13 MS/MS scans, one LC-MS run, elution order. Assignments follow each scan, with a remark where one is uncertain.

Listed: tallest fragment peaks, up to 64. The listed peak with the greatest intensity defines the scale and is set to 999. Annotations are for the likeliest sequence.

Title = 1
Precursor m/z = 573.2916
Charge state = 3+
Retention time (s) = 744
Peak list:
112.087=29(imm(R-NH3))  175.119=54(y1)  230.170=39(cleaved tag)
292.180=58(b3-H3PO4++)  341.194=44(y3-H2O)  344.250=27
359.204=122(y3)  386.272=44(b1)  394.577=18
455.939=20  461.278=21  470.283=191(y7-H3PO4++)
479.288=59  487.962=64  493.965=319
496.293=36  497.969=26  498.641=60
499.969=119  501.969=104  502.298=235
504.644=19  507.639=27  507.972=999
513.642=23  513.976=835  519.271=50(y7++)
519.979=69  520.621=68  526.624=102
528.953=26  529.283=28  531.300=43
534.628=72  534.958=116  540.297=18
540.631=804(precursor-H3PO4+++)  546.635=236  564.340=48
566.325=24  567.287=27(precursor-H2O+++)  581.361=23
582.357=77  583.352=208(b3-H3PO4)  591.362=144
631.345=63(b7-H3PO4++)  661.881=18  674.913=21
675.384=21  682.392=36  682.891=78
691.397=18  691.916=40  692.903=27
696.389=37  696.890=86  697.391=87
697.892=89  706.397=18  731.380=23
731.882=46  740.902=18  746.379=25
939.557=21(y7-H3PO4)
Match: (+229.16)-RQS(+79.97)PGK(+229.16)S(+79.97)PSR (confidence 0.90)

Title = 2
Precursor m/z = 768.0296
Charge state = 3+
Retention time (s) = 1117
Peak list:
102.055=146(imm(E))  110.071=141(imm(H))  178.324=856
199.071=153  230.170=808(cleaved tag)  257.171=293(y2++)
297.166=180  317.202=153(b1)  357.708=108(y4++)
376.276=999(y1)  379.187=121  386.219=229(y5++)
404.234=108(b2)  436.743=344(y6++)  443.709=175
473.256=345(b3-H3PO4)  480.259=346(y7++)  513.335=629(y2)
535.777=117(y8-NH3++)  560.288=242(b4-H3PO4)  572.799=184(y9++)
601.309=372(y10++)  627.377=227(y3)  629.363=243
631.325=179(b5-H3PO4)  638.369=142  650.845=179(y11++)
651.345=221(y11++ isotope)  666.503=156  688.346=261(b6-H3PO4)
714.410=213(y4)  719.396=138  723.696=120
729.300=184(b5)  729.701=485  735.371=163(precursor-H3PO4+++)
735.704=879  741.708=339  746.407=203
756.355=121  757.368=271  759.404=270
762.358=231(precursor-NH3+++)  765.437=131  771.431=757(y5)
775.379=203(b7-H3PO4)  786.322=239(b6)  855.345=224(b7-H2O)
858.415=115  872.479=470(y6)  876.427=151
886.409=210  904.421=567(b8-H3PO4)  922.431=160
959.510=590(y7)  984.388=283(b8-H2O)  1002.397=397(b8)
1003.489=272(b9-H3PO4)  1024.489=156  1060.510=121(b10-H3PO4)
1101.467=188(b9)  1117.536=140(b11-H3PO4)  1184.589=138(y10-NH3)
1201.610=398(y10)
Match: (+229.16)-SSS(+79.97)SAGSEVGGQSTGSNHK(+229.16) (confidence 0.75); or (+229.16)-SSSS(+79.97)AGSEVGGQSTGSNHK(+229.16) (confidence 0.25)
The peaks do not settle the modification site.
Source protein: Trinucleotide repeat-containing gene 6B protein (Tnrc6b, Q8BKI2); Residues: 598-616

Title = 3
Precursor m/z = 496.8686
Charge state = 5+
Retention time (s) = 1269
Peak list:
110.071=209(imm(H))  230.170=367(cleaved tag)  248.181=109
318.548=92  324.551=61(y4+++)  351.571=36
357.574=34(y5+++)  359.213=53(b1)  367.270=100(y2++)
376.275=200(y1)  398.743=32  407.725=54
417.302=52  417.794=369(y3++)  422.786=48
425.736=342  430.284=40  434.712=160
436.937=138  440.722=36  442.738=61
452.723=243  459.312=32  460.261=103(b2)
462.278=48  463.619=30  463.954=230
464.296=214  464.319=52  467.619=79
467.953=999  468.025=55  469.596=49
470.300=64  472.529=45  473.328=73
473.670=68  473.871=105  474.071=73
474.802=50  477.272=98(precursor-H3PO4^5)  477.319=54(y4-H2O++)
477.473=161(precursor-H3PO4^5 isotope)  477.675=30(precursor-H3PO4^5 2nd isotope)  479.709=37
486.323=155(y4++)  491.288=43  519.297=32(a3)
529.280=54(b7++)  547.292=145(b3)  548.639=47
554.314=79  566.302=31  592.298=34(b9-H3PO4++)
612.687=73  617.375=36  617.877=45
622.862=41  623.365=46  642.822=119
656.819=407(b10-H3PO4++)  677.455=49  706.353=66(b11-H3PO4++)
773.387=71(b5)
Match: (+229.16)-ETSPEQRGS(+79.97)EVHTK(+229.16)K(+229.16) (confidence 0.90); or (+229.16)-ETS(+79.97)PEQRGSEVHTK(+229.16)K(+229.16) (confidence 0.05)
The peaks do not settle the modification site.
Source protein: Desmin (Des, P31001); Residues: 429-443

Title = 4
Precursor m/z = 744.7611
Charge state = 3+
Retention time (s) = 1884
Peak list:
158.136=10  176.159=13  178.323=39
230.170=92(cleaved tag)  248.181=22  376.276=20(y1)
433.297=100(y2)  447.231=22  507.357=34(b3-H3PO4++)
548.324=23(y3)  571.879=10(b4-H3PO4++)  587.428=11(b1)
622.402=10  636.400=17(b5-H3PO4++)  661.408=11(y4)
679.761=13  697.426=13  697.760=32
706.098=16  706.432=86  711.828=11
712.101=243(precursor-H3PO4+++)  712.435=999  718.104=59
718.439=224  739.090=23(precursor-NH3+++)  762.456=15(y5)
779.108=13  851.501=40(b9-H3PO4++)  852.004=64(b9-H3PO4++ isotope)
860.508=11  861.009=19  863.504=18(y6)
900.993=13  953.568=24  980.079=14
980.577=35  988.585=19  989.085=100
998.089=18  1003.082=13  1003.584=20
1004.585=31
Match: (+229.16)-K(+229.16)K(+229.16)S(+79.97)EETTIDGK(+229.16) (confidence 0.99)
Source protein: Triadin (Trdn, E9Q9K5); Residues: 333-343

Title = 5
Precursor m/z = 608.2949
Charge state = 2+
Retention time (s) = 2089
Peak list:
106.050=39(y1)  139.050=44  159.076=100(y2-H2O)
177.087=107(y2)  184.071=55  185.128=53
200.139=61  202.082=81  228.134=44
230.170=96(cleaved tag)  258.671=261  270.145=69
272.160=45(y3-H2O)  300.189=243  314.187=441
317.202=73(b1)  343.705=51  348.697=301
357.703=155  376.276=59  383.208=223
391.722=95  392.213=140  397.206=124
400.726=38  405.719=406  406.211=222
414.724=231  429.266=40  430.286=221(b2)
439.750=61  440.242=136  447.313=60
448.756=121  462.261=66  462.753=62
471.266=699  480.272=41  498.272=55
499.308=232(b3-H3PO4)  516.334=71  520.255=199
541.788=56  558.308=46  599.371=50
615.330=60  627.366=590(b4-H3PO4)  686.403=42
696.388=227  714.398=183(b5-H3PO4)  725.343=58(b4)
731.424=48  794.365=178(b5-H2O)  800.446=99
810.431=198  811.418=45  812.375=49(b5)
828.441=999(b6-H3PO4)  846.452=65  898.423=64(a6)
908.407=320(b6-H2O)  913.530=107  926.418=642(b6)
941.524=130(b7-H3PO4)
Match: (+229.16)-SLS(+79.97)QSNLAS (confidence 0.99)
Source protein: Adenylate cyclase type 2 (Adcy2, Q80TL1); Residues: 1082-1090

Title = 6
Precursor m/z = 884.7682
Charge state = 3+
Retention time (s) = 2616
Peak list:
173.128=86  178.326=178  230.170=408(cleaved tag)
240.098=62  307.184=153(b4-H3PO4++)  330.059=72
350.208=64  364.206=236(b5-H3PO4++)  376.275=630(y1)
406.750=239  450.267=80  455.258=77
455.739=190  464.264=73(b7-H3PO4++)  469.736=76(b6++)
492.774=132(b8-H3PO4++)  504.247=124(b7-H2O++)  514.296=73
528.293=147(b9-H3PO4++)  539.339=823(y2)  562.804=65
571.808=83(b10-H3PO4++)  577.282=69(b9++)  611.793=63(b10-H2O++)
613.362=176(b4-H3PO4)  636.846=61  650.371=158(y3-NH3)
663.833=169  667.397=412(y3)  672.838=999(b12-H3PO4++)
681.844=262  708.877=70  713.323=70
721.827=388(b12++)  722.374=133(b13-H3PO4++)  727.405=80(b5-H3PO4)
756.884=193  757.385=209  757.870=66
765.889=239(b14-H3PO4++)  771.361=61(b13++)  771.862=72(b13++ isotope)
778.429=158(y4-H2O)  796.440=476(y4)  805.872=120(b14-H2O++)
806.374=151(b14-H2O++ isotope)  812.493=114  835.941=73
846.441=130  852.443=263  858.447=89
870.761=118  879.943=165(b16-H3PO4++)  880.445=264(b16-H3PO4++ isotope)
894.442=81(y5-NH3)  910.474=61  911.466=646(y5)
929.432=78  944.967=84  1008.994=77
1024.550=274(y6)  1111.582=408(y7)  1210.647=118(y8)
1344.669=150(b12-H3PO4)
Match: (+229.16)-RTGS(+79.97)NISGASSDVSLDEQYK(+229.16) (confidence 0.85); or (+229.16)-RT(+79.97)GSNISGASSDVSLDEQYK(+229.16) (confidence 0.15)
The peaks do not settle the modification site.
Source protein: Oxysterol-binding protein 1 (Osbp, Q3B7Z2); Residues: 374-393

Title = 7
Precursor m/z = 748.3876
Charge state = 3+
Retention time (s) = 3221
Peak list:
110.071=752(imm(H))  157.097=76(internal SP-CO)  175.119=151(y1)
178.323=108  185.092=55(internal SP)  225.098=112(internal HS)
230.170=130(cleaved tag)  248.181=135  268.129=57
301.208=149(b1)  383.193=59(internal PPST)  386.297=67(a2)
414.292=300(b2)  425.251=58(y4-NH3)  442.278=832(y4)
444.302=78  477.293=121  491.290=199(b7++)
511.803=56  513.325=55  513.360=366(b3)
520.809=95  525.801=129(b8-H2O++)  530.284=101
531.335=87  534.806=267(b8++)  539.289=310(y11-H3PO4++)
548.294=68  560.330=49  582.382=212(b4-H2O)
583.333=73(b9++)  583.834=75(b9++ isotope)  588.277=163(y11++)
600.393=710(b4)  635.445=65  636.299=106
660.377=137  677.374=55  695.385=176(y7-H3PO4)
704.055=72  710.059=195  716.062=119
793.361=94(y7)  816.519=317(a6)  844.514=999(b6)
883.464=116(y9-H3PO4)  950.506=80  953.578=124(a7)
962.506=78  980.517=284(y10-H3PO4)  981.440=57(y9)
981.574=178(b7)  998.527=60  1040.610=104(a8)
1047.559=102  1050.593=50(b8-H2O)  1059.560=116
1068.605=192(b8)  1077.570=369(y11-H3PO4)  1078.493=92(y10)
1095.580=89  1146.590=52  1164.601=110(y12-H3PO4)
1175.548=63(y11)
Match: (+229.16)-AIVSPFHSPPSTPSS(+79.97)PGIR (confidence 0.90); or (+229.16)-AIVSPFHSPPSTPS(+79.97)SPGIR (confidence 0.05)
The peaks do not settle the modification site.
Source protein: CapZ-interacting protein (Rcsd1, Q3UZA1); Residues: 113-131

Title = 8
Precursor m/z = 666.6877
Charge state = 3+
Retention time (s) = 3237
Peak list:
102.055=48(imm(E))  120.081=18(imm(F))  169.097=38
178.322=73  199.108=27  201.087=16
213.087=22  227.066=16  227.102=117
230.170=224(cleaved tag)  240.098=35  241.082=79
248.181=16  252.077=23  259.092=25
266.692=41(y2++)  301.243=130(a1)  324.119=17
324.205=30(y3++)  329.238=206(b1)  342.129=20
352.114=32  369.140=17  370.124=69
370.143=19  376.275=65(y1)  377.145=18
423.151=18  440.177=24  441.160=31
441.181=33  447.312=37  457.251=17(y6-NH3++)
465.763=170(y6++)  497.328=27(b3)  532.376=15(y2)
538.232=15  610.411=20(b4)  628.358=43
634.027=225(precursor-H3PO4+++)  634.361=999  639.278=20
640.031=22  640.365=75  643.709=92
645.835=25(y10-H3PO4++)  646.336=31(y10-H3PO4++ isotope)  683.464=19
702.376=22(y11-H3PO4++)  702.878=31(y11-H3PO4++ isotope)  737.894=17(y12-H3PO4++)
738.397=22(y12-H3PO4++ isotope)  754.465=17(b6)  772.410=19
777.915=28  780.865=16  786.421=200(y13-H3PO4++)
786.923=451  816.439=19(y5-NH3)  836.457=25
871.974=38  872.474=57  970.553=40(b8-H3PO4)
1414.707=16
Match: (+229.16)-VPAIGSFS(+79.97)PGEDRK(+229.16) (confidence 0.95)
Source protein: Myosin light chain kinase, smooth muscle (Mylk, Q6PDN3); Residues: 348-361

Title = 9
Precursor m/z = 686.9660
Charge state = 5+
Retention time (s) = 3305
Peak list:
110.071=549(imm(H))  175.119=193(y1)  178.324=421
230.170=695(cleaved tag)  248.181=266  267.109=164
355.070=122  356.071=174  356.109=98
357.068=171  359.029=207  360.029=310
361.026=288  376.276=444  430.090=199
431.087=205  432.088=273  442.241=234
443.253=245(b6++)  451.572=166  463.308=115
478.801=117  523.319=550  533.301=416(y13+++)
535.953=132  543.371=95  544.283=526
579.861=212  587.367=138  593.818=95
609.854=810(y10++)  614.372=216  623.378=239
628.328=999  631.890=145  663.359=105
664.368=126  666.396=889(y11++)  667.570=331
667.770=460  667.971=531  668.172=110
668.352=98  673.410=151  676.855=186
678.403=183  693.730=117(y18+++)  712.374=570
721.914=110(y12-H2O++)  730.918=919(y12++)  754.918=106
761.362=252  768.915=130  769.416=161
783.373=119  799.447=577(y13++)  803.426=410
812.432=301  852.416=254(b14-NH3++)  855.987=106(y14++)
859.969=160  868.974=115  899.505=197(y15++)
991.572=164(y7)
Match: (+229.16)-SVRPTDSNVS(+79.97)PAISIHEIGAVGATK(+229.16)TER (confidence 0.45); or (+229.16)-SVRPTDS(+79.97)NVSPAISIHEIGAVGATK(+229.16)TER (confidence 0.35); or (+229.16)-S(+79.97)VRPTDSNVSPAISIHEIGAVGATK(+229.16)TER (confidence 0.05)
The peaks do not settle the modification site.
Source protein: Phosphorylase b kinase regulatory subunit alpha, skeletal muscle isoform (Phka1, P18826); Residues: 973-1000

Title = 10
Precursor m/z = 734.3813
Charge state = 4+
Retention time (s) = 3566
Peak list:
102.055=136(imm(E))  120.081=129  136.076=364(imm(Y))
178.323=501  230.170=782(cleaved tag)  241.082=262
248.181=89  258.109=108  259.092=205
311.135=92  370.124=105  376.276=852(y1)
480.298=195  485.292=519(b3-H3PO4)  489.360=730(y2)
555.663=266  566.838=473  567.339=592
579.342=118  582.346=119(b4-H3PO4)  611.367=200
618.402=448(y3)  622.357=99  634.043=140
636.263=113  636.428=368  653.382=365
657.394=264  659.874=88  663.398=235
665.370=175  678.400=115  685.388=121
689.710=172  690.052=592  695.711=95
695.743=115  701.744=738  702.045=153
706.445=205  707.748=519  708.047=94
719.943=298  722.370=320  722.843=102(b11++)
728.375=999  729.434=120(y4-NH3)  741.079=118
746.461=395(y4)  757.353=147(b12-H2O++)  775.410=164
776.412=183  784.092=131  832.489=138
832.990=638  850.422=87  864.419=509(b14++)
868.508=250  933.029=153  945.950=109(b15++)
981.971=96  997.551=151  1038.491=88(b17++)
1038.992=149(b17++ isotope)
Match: (+229.16)-ATT(+79.97)PPNQGRPDSPVYANLQELK(+229.16) (confidence 0.65); or (+229.16)-AT(+79.97)TPPNQGRPDSPVYANLQELK(+229.16) (confidence 0.20)
The peaks do not settle the modification site.
Source protein: Rho GTPase-activating protein 12 (Arhgap12, Q8C0D4); Residues: 227-248

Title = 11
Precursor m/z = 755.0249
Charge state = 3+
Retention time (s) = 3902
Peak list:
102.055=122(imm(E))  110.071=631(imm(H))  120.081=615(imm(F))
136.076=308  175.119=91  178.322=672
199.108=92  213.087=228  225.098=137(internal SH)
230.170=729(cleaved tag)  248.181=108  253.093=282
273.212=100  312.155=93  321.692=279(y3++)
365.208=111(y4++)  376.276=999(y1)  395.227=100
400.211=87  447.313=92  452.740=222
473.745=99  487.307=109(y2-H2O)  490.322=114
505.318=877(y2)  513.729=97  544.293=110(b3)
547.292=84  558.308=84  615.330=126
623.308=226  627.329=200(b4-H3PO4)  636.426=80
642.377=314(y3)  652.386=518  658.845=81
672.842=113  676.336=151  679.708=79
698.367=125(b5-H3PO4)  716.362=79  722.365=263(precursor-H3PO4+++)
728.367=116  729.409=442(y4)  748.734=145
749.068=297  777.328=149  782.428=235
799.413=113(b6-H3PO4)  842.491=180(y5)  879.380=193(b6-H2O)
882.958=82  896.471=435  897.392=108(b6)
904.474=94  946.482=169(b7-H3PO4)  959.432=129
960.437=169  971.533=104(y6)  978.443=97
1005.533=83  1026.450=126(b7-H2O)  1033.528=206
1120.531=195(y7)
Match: (+229.16)-EGQT(+79.97)ATFVC(+45.99)ELSHEK(+229.16) (confidence 0.99)
Source protein: Titin (Ttn, A2ASS6); Residues: 13376-13390

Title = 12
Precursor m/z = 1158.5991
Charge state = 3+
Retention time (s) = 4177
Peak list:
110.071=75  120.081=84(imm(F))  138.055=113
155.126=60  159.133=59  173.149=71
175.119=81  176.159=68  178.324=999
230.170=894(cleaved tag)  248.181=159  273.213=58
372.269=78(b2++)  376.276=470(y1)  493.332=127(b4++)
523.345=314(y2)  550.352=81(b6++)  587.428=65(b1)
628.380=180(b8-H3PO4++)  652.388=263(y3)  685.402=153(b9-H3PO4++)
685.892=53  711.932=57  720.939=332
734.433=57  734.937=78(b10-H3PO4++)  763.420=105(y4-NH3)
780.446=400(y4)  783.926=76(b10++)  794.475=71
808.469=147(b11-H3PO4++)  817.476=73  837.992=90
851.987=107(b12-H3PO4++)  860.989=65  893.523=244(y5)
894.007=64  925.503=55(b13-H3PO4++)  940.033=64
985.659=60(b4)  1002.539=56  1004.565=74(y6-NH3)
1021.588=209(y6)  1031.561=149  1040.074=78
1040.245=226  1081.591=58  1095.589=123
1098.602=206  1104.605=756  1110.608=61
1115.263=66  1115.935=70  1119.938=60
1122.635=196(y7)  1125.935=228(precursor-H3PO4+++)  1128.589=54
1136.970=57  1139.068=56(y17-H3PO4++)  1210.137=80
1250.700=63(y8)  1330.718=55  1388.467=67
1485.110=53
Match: (+229.16)-K(+229.16)RIEGGSS(+79.97)NVFSM(+15.99)FEQTQIQEFK(+229.16) (confidence 0.80); or (+229.16)-K(+229.16)RIEGGS(+79.97)SNVFSM(+15.99)FEQTQIQEFK(+229.16) (confidence 0.20)
The peaks do not settle the modification site.

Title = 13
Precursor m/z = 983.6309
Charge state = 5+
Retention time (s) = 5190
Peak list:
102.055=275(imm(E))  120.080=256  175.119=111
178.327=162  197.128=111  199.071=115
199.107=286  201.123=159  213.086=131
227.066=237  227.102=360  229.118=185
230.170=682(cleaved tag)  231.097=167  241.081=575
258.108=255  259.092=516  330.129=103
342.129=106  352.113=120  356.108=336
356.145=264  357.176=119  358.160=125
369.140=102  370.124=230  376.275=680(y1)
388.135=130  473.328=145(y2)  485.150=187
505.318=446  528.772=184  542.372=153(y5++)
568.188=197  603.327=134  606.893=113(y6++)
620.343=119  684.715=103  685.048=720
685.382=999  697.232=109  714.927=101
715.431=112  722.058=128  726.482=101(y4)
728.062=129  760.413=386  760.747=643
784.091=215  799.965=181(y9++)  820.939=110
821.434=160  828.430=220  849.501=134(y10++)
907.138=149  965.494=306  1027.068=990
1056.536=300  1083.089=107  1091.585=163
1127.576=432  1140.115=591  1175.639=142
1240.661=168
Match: (+229.16)-S(+79.97)DEETEQVEEQY(+79.97)EEEEEAQEEEEVQEEEK(+229.16)PRPK(+229.16) (confidence 0.25); or (+229.16)-S(+79.97)DEET(+79.97)EQVEEQYEEEEEAQEEEEVQEEEK(+229.16)PRPK(+229.16) (confidence 0.20); or (+229.16)-SDEET(+79.97)EQVEEQY(+79.97)EEEEEAQEEEEVQEEEK(+229.16)PRPK(+229.16) (confidence 0.15)
The peaks do not settle the modification site.

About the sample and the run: Sample origin: Mus musculus. Sample conditions: strain: C57BL/6J; material: quadriceps muscle; extract: TiO2 phosphopeptide enrichment (acetyl-lysine flow-through); sex: male; mixed groups: young, aged, aged + Corylin, pooled reference. Protease for the digest: trypsin. MS used: Orbitrap Fusion Lumos.